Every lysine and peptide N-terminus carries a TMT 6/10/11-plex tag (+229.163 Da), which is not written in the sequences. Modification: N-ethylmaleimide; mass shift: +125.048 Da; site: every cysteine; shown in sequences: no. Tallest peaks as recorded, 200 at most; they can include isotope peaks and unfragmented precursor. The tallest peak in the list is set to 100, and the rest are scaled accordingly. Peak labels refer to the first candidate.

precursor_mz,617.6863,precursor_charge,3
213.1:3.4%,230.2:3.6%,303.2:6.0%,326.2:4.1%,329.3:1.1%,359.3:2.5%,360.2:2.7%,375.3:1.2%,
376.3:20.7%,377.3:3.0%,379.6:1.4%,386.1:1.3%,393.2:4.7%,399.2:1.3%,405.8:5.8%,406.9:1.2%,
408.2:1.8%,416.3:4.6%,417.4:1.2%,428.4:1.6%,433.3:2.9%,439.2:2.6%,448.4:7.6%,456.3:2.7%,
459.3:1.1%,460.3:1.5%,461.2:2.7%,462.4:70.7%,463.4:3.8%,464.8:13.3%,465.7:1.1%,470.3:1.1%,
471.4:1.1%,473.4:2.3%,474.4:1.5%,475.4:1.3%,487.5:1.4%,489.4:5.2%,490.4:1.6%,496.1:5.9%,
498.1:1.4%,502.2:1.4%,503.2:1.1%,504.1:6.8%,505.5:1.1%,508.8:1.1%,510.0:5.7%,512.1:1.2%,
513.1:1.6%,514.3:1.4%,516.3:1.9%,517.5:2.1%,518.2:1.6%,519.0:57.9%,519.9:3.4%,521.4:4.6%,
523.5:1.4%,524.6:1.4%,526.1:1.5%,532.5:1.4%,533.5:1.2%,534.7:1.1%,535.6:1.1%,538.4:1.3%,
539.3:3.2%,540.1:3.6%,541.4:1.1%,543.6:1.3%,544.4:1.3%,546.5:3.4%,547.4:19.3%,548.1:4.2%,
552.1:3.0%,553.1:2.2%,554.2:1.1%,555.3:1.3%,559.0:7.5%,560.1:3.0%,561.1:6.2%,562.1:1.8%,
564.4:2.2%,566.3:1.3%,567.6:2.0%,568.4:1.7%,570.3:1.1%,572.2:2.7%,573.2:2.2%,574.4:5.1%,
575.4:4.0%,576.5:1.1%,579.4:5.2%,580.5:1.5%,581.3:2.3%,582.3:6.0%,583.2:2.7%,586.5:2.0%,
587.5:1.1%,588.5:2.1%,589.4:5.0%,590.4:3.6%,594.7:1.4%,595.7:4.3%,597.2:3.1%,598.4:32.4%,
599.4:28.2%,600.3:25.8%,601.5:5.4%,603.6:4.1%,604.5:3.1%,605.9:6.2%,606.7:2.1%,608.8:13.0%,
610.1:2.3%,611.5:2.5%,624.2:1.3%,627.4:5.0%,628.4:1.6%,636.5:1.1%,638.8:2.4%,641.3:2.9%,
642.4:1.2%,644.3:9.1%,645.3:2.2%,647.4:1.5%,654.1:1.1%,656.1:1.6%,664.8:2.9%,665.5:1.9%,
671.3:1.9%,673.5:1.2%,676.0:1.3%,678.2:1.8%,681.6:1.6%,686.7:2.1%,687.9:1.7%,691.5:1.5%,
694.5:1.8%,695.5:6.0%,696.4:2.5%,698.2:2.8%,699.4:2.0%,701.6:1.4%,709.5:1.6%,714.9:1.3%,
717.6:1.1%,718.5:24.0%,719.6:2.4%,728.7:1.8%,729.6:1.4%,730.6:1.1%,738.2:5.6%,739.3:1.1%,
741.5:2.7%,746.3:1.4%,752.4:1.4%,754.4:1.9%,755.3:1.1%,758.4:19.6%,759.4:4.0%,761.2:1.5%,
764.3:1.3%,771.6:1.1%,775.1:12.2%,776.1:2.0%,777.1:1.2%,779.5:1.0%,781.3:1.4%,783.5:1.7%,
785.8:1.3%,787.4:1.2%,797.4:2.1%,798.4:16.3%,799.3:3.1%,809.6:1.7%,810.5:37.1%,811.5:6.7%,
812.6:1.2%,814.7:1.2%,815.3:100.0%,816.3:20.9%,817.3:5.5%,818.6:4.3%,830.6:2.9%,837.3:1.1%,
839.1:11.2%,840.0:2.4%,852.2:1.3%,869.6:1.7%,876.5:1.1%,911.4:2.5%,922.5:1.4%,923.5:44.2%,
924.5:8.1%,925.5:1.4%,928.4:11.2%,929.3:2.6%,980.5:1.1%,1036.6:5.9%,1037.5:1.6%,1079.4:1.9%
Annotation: 303.2 is y2 +QR, 416.3 is y3 +L, 644.3 is y4 +C, 758.4 is y5 +N, 815.3 is y6 +G, 928.4 is y7 +L, 464.8 is y7++, 598.4 is b4, 695.5 is b5 +P, 810.5 is b6 +D, 923.5 is b7 +L, 462.4 is b7++, 1036.6 is b8 +L, 519.0 is b8++, 547.4 is b9++ +G, 718.5 is b11++ +NC, 775.1 is b12++ +L, 839.1 is b13++ +Q, 797.4 is y6-H2O, 798.4 is y6-NH3, 417.4 is y3 isotope, 645.3 is y4 isotope, 696.4 is b5 isotope, 759.4 is y5 isotope, 799.3 is y6-NH3 isotope, 811.5 is b6 isotope, 816.3 is y6 isotope, 924.5 is b7 isotope, 929.3 is y7 isotope, 1037.5 is b8 isotope
Best candidate: VVGLPDLLGNCLQR - 99%
Elemental formula: C79[13C]4H140N21[15N]O23S
Calculated mass: 1850.0287 Da
Error: +4.5 ppm
Intensity explained: 54%
Backbone bonds with an ion: 10 of 13
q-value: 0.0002
Observed mass: 1850.037 Da

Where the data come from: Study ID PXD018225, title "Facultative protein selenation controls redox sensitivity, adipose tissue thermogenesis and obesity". Taxonomy: Mus musculus. Cleavage enzyme: trypsin. For these measurements the instrument was LTQ Orbitrap Velos and fragmentation was done by CID. Fragment tolerance: 0.5 m/z.